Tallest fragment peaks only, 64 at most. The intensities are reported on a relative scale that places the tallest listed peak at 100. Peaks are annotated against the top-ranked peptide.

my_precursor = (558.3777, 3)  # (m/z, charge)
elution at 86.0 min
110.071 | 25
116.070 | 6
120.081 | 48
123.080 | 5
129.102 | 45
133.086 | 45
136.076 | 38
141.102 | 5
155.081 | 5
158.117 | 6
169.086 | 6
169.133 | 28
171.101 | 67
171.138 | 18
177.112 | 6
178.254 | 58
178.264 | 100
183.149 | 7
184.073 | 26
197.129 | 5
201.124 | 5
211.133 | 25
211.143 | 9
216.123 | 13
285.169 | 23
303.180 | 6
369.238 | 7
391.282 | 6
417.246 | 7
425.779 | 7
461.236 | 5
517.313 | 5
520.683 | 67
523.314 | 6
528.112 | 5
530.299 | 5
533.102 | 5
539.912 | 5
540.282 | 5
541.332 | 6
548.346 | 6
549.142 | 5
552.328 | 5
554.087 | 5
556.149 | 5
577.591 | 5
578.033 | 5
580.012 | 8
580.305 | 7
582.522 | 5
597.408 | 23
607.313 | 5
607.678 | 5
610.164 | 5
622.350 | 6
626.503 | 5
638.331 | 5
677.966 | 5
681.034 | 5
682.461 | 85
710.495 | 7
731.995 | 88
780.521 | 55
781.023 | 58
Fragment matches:
- 597.408: y5+
- 710.495: y6+ +L
- 682.461: y12++
- 731.995: y13++ +V
- 780.521: y14++ +P
- 520.683: y14+++
- 211.143: b2+ +LP
- 369.238: b7++
- 425.779: b8++ +L
- 183.149: a2+
- 781.023: y14++ isotope
Call: LPVASRLLLLPRVLL
How sure: 99%
Close rivals: n/a
Elemental formula: C80H145N21O17
Share of listed intensity explained: 35%
Backbone bonds with an ion: 7 of 14
Protein: Protein CutA (CUTA, O60888)
Measured neutral mass: 1672.111 Da
Stretches of unproven order: A4-L7, P11-L15

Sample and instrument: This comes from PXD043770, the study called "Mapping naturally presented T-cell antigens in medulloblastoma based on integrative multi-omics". Material from Homo sapiens was analysed. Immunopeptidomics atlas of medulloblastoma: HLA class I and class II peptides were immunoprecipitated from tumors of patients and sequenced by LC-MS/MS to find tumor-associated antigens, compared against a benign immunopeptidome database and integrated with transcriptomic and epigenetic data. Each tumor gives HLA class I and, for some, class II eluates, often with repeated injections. The sample: material: brain tumor tissue; clinical group: medulloblastoma; extract: HLA class II immunoprecipitation (Tü39 and L243). The peptides were not produced by a protease digestion step. Acquisition: HCD on Orbitrap Fusion Lumos.